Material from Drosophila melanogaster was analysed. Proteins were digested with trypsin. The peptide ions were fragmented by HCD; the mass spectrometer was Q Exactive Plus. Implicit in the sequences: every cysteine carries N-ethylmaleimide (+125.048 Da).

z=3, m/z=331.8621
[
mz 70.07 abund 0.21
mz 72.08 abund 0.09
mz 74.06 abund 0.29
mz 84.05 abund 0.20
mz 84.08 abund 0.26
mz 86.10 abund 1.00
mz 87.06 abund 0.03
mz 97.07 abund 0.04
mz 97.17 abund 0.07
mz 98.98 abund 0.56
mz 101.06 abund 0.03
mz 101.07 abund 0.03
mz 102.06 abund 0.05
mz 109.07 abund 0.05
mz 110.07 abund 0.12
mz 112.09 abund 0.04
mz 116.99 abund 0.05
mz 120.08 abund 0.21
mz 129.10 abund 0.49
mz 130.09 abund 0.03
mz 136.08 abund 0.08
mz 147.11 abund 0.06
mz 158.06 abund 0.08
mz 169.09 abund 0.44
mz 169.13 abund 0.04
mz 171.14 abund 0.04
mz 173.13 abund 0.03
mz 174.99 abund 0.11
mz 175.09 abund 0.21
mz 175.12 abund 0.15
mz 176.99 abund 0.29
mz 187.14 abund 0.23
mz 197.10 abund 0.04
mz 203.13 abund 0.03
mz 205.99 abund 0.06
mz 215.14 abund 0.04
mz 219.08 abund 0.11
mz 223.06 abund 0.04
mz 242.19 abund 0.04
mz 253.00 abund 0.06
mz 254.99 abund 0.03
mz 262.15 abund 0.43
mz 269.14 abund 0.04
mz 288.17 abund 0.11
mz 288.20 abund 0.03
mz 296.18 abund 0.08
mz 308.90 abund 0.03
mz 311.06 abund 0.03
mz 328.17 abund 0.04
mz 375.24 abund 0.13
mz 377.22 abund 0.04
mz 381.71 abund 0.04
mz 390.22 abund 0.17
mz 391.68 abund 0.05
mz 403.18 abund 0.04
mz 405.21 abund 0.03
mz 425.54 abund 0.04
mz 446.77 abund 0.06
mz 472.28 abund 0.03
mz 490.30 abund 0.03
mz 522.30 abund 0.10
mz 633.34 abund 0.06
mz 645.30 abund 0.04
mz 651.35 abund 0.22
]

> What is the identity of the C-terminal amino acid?
It is arginine (R).

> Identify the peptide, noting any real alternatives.
TLKEFLSR
Confidence: high, 99%

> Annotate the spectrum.
| m/z | ion |
|---|---|
| 175.12 | y1 |
| 262.15 | y2 |
| 375.24 | y3 |
| 522.30 | y4 |
| 651.35 | y5 |
| 390.22 | y6(2+) |
| 446.77 | y7(2+) |
| 215.14 | b2 |
| 472.28 | b4 |
| 633.34 | y5-H2O |
| 381.71 | y6-NH3(2+) |
| 74.06 | a1 |
| 187.14 | a2 |
| 405.21 | internal KEF |
| 84.05 | imm(E-H2O) |
| 84.08 | imm(K-NH3) |
| 86.10 | imm(L/I) |
| 102.06 | imm(E) |
| 112.09 | imm(R-NH3) |
| 120.08 | imm(F) |

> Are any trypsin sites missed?
Missed sites: 1, after K3.